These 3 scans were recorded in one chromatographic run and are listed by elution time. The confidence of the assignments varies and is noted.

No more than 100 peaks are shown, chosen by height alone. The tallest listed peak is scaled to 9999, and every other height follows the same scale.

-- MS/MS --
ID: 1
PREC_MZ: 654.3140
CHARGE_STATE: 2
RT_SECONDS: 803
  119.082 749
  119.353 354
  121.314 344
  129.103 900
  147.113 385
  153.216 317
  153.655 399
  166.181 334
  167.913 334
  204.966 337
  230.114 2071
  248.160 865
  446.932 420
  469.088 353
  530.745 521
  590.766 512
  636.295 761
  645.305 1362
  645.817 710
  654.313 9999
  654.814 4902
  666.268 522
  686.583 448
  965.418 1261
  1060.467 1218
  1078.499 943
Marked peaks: 654.313 prec^2+, 654.814 prec^2+ iso1, 230.114 b2, 645.305 prec-H2O^2+, 965.418 y8, 1060.467 b9, 129.103 y1-H2O, 248.160 y2, 666.268 b6, 147.113 y1
Shortlist:
1. TQLGEDHEKTK with a sodium ion in place of a proton (+21.982 Da); the site is not settled	0.90
Observed mass: 1306.613 Da

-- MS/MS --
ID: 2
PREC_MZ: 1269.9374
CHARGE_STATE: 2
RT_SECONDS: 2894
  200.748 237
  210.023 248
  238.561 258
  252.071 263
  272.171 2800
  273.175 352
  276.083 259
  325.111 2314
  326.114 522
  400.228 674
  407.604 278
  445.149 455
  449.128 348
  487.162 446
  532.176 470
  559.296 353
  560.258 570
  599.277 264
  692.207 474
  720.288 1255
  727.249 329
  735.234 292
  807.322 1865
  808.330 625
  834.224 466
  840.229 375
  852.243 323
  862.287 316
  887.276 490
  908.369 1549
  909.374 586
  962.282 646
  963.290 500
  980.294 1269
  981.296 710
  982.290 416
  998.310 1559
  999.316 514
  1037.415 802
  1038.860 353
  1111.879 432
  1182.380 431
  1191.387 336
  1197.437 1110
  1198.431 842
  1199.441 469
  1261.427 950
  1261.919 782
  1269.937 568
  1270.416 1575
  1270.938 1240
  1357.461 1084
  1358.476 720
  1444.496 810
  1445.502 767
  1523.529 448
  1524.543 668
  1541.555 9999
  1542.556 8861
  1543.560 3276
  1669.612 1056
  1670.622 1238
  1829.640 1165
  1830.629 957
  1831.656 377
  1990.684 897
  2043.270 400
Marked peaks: 1541.555 y12, 1542.556 y12 iso1, 1543.560 y12 iso2, 272.171 y2, 807.322 y6, 998.310 b9, 908.369 y7, 980.294 b9-H2O, 720.288 y5, 1670.622 y13 iso1, 1829.640 y14, 1197.437 y9, 1357.461 y10, 1669.612 y13, 1830.629 y14 iso1, 1261.427 prec-NH3^2+, 1198.431 y9 iso1, 1444.496 y11, 1037.415 y8, 1261.919 prec-NH3^2+ iso1, 1445.502 y11 iso1, 1358.476 y10 iso1, 981.296 b9-H2O iso1, 400.228 y3, 1524.543 y12-NH3, 808.330 y6 iso1, 909.374 y7 iso1, 560.258 y4, 1269.937 prec^2+, 999.316 b9 iso1, 692.207 b7-H2O, 532.176 b6-H2O, 1199.441 y9 iso2, 445.149 b5-H2O, 1523.529 y12-H2O, 1182.380 b11, 1038.860 y16^2+, 273.175 y2 iso1, 449.128 int. C(+57.02)C(+57.02)Q, 852.243 b8-H2O
Shortlist:
1. GTC(+57.02)GSSC(+57.02)C(+57.02)QPSC(+57.02)C(+57.02)ETSC(+57.02)C(+57.02)QPR	0.99
Error: +0.9 ppm | Matched intensity: 79% | Observed mass: 2537.860 Da | Cleavage: one end was not made by the enzyme | Stretches of unproven order: G1-S5, S6-C7, P20-R21

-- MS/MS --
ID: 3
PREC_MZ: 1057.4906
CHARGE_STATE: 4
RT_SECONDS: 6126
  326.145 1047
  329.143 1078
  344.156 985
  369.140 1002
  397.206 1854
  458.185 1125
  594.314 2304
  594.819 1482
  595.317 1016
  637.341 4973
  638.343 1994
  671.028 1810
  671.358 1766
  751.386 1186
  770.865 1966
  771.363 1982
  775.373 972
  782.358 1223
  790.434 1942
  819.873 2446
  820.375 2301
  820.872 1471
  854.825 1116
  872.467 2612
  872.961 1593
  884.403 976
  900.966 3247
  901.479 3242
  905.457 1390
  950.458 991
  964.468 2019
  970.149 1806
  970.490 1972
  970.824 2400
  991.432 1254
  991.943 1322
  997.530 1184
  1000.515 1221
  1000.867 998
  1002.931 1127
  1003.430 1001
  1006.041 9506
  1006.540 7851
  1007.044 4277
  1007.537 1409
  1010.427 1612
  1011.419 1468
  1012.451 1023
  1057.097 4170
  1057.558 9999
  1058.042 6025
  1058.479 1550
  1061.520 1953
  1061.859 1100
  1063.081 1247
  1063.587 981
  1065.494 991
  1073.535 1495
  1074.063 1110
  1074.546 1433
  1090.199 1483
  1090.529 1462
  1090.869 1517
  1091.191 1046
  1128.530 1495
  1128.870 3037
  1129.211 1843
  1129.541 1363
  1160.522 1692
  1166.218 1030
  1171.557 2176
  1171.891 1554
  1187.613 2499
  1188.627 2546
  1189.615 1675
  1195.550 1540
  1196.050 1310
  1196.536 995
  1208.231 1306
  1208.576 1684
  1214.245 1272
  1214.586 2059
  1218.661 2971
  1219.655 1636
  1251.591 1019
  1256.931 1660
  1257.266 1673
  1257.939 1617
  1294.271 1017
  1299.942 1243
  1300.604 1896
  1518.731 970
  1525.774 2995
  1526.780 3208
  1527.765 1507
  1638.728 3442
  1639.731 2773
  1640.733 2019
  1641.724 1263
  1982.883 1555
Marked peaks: 1006.041 y18^2+, 1006.540 y18^2+ iso1, 1007.044 y18^2+ iso2, 900.966 y16^2+, 1128.870 y31^3+ iso1, 1218.661 y10, 872.467 y15^2+, 970.824 y26^3+ iso2, 970.490 y26^3+ iso1, 790.434 y6, 1129.211 y31^3+ iso2, 671.028 y18^3+, 970.149 y26^3+, 671.358 y18^3+ iso1, 1257.266 y34^3+ iso1, 1256.931 y34^3+, 1219.655 y10 iso1, 872.961 y15^2+ iso1, 1090.869 y30^3+ iso2, 1128.530 y31^3+, 1090.199 y30^3+, 1090.529 y30^3+ iso1, 1007.537 y18^2+ iso3, 905.457 y7, 1129.541 y31^3+ iso3, 1299.942 y35^3+, 1000.515 y8-H2O, 751.386 y13-NH3^2+, 997.530 y18-NH3^2+, 458.185 b5, 329.143 b4
Shortlist:
1. GAAEEEQQDSGSEPRGDEDDIPLGPQSNVSLLDQHQHLK at M+1	0.60
2. GAAEEEQQ(+0.98)DSGSEPRGDEDDIPLGPQSNVSLLDQHQHLK	0.15
3. GAAEEEQ(+0.98)QDSGSEPRGDEDDIPLGPQSNVSLLDQHQHLK	0.10
Observed mass: 4225.933 Da (M+1 peak)

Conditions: The study covers Homo sapiens and Mus musculus. Digestion enzyme: trypsin. Run on Q Exactive.